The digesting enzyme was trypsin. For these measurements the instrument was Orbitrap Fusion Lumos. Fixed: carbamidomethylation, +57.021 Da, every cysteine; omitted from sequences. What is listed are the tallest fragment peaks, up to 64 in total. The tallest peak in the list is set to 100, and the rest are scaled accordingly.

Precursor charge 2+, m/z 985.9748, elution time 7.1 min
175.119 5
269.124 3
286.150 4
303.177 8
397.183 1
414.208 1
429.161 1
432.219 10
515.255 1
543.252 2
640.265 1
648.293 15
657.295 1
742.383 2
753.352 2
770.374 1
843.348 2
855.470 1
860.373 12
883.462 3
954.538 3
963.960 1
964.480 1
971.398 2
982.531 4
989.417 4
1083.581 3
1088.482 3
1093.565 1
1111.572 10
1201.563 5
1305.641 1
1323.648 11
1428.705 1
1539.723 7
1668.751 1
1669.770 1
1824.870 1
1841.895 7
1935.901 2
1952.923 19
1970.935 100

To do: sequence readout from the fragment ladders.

The precursor ion (m/z 985.9748, charge 2+) has a neutral mass of 1969.935 Da.

Start at 19.018 (water plus a proton) and follow the y series from the C-terminus:
y1 175.119: +156.101 = R
y2 303.177: +128.058 = Q
y3 432.219: +129.042 = E
y5 648.293: +216.074 = a gap, perhaps D + T, or E + S
y7 860.373: +212.080 = a gap, perhaps D + P
y8 989.417: +129.044 = E
y9 1088.482: +99.065 = V
y10 1201.563: +113.081 = L/I
y12 1428.705: +227.142 = a gap, perhaps A + R, or L/I + N, or Q + V
y? 1841.895: +413.190 = residues left unassigned
From the last y ion to the intact peptide (MH+): 129.05 = E

b ions, from the N-terminus, starting at a proton (1.007):
b2 286.150: +285.143 = a gap, perhaps E + R, or V + W
b3 414.208: +128.058 = Q
b4 543.252: +129.044 = E
b5 657.295: +114.043 = N
b6 770.374: +113.079 = L/I
b7 883.462: +113.088 = L/I
b8 982.531: +99.069 = V
b9 1111.572: +129.041 = E
b11 1323.648: +212.076 = a gap, perhaps D + P
b13 1539.723: +216.075 = a gap, perhaps D + T, or E + S
Going from the last b ion to the whole peptide (MH+ minus water): 413.21 = residues left unassigned

From b 286.150, y 1841.895 and the neutral mass: 156.10 = R

So far the sequence reads ERQENLLVE<212.076><216.075>EQR, with masses in place of the unread parts. L stands for leucine or isoleucine, which have the same mass.

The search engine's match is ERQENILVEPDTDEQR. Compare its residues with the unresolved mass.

- PD: calculated 212.080, observed 212.076
- TD: calculated 216.075, observed 216.075
Calculated mass 1969.934 Da; observed 1969.935 Da.

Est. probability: 99%
Assignments: y1 at 175.12, b2-17 at 269.12, b2 at 286.15, y2 at 303.18, b3-17 at 397.18, b3 at 414.21, PDTD internal at 429.16, y3 at 432.22, a4 at 515.26, b4 at 543.25, b5-17 at 640.27, y5 at 648.29, b5 at 657.30, a6 at 742.38, b6-17 at 753.35, b6 at 770.37, y7-17 at 843.35, a7 at 855.47, y7 at 860.37, b7 at 883.46, a8 at 954.54, y8-18 at 971.40, b8 at 982.53, y8 at 989.42, a9 at 1083.58, y9 at 1088.48, b9-18 at 1093.57, b9 at 1111.57, y10 at 1201.56, b11-18 at 1305.64, b11 at 1323.65, y12 at 1428.71, b13 at 1539.72, y15-17 at 1824.87, y15 at 1841.90, precursor at 1970.94